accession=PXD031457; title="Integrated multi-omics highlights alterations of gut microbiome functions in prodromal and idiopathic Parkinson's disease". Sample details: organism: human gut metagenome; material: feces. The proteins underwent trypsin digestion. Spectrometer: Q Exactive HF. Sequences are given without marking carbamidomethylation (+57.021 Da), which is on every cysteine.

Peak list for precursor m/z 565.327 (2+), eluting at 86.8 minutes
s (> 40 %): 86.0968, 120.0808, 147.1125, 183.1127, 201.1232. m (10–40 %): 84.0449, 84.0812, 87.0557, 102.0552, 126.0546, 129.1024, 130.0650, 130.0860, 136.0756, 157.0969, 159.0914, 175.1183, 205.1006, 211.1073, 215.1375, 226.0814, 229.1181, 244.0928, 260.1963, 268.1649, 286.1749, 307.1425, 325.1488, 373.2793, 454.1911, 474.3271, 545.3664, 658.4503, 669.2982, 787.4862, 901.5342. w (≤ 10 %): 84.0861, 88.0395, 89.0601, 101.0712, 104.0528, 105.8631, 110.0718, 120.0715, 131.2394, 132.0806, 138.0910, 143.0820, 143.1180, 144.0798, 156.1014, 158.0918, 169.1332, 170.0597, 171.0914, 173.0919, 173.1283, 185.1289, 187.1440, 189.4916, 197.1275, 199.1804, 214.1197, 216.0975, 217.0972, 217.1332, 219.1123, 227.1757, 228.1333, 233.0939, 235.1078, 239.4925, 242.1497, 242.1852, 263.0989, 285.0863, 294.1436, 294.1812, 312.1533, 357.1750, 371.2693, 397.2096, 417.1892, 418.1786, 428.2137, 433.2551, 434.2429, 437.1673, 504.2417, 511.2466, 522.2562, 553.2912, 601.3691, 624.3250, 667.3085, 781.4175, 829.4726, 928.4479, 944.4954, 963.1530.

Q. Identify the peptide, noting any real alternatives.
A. EVNELATILK, probability 99%

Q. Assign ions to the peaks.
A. {"imm. E-18": 84.04, "imm. K-17": 84.08, "imm. L/I": 86.10, "imm. N": 87.06, "a1": 102.06, "y1-18": 129.10, "y1-17": 130.09, "y1": 147.11, "int. AT": 173.09, "int. LA": 185.13, "int. TI-28": 187.14, "int. TI-18": 197.13, "int. IL-28": 199.18, "a2": 201.12, "b2-18": 211.11, "int. VN": 214.12, "int. TI": 215.14, "int. NE-28": 216.10, "int. NE-18": 226.08, "int. IL": 227.18, "b2": 229.12, "y2-18": 242.19, "int. NE": 244.09, "y2": 260.20, "int. LAT-18": 268.16, "int. LAT": 286.17, "b3-18": 325.15, "int. NEL": 357.18, "y3": 373.28, "int. NELA": 428.21, "b4-18": 454.19, "y4": 474.33, "y5": 545.37, "y6": 658.45, "y7": 787.49, "y8": 901.53}

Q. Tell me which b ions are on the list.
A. b2.

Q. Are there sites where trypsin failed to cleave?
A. No missed sites.

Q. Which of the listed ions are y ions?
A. y1, y2, y3, y4, y5, y6, y7 and y8.

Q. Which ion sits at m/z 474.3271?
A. m/z 474.3271 corresponds to y4, i.e. the last 4 residues (TILK), charge 1+.